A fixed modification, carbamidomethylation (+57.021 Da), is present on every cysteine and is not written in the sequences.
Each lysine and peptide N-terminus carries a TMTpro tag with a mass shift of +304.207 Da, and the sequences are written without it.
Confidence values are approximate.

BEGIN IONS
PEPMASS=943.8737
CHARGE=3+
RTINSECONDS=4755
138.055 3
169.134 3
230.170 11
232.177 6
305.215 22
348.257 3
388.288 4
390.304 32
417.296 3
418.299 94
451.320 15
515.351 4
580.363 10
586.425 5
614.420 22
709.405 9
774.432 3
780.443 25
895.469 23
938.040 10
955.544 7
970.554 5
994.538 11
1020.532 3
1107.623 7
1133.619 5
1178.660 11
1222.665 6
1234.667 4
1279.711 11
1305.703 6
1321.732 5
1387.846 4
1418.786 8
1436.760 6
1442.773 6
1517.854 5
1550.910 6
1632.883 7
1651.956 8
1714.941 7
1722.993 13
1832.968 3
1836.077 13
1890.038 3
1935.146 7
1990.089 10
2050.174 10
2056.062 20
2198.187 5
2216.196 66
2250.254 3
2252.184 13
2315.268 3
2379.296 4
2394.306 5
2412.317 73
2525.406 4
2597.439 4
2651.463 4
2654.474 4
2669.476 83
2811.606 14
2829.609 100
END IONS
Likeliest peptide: IPVPEDKYTALVDAEEK
Assignment confidence: almost certain
Lower-ranked matches: none
Formula: C110[13C]21H212N22[15N]6O39
Precursor error: -0.0 ppm
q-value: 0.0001
Assigned peaks: 305.22 [intact tag]; 390.30 [a(1)]; 418.30 [b(1)]; 451.32 [y(1)]; 515.35 [b(2)]; 580.36 [y(2)]; 586.43 [a(3)]; 614.42 [b(3)]; 709.41 [y(3)]; 774.43 [PEDK internal]; 780.44 [y(4)]; 895.47 [y(5)]; 938.04 [y(11)^2]; 955.54 [b(6)]; 970.55 [PVPEDK internal]; 994.54 [y(6)]; 1107.62 [y(7)]; 1178.66 [y(8)]; 1279.71 [y(9)]; 1387.85 [b(7)]; 1442.77 [y(10)]; 1550.91 [b(8)]; 1651.96 [b(9)]; 1722.99 [b(10)]; 1836.08 [b(11)]; 1935.15 [b(12)]; 1990.09 [y(12)]; 2050.17 [b(13)]; 2198.19 [y(14)-H2O]; 2216.20 [y(14)]; 2250.25 [b(15)]; 2315.27 [y(15)]; 2379.30 [b(16)]; 2394.31 [y(16)-H2O]; 2412.32 [y(16)]; 2829.61 [prec]

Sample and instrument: Sample: Rattus norvegicus. Sample conditions: material: hippocampus; time: aged (70 weeks old at start); tmt mix: ethanol gavage and water gavage rats; fraction: 3. Peptides were produced with trypsin as the protease. The mass spectrometer was Q Exactive HF.